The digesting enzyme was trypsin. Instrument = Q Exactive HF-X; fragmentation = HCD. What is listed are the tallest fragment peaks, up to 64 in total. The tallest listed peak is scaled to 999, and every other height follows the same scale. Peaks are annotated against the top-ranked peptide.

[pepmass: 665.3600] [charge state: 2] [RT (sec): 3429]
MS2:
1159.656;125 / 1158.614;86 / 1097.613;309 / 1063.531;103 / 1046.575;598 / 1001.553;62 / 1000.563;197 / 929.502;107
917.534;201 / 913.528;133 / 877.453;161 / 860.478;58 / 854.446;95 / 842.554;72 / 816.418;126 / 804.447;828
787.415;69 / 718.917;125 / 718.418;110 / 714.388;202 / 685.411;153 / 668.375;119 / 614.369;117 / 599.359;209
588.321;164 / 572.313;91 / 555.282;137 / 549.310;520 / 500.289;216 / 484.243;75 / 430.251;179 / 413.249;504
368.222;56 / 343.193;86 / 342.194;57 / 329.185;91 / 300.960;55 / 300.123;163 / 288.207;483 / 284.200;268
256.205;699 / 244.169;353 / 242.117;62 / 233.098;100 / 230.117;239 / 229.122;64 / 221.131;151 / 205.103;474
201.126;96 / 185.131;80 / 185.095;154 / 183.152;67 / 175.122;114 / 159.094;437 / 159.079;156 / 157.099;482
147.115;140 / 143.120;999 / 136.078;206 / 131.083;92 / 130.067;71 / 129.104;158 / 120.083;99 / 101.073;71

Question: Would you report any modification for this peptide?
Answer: Negative.

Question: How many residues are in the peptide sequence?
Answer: Its length is 12 residues.

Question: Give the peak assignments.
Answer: 129.104 [y1-H2O]; 147.115 [y1]; 159.094 [W immonium]; 205.103 [a2]; 233.098 [b2]; 244.169 [y2]; 300.123 [int(PSD)]; 430.251 [y3]; 484.243 [int(PSDLA)]; 549.310 [y10^2]; 555.282 [int(PSDLAA)]; 614.369 [y5]; 685.411 [y6]; 913.528 [y8]; 1000.563 [y9]; 1097.613 [y10]

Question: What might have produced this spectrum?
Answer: TMPSDLAAIWPK
Chance of being right: 90%
Runners-up: nothing close

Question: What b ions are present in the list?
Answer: b2.

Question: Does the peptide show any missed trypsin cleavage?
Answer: Missed sites: 0.

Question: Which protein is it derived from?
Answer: Release factor glutamine methyltransferase (prmC, A0AB35G0Z1, Leuconostoc gelidum), residues 100 to 111 (other genes whose proteins hold it: 1).

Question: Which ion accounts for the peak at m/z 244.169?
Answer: m/z 244.169: y2, the last 2 residues (PK), charge 1+.